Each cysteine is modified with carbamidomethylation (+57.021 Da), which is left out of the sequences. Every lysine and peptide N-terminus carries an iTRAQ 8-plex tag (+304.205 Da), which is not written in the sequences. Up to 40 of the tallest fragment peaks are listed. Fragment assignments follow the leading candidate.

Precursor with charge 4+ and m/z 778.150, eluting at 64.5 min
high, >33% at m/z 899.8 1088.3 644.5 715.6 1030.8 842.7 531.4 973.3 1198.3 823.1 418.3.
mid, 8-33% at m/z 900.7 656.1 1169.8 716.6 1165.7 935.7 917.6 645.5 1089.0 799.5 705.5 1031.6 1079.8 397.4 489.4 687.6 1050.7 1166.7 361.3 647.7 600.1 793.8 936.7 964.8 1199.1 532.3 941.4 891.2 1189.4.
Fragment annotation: y3 = 361.3; y4(2+) = 397.4; b1 = 418.3; y6(2+) = 489.4; b2 = 531.4; b2 iso1 = 532.3; y12(3+) = 600.1; b3 = 644.5; b3 iso1 = 645.5; y8(2+) = 656.1; y14(3+) or a4 = 687.6; b4 = 715.6; b4 iso1 = 716.6; y18(3+) = 823.1; y11(2+) = 842.7; y12(2+) = 899.8; b6-18 = 917.6; b6 = 935.7; b6 iso1 = 936.7; y13(2+) = 973.3; y14(2+) = 1030.8; b7 = 1050.7; y15(2+) = 1088.3; b8 = 1165.7; b8 iso1 = 1166.7; y16(2+) = 1169.8; y17(2+) = 1198.3
ID: LLLAGYDDFNCNVW(+31.99)DALKADR
Estimated confidence: fairly high, 85%
Modifications: dioxidation on W14
Backbone bonds with an ion: 14 of 20
Order not shown by the fragments: C11-V13, W14-D15, A16-L17, A19-R21

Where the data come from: Sampled organism(s): Rattus rattus. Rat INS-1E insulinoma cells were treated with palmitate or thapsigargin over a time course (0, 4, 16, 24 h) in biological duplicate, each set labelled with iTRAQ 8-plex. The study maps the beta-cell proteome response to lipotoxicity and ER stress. Sample details: material: INS-1E insulinoma cells; strain: INS-1E. The enzyme used for digestion was trypsin. Which instrument and fragmentation? LTQ Orbitrap Velos and CID. Fragment masses are of low resolution, good to about 0.5 m/z.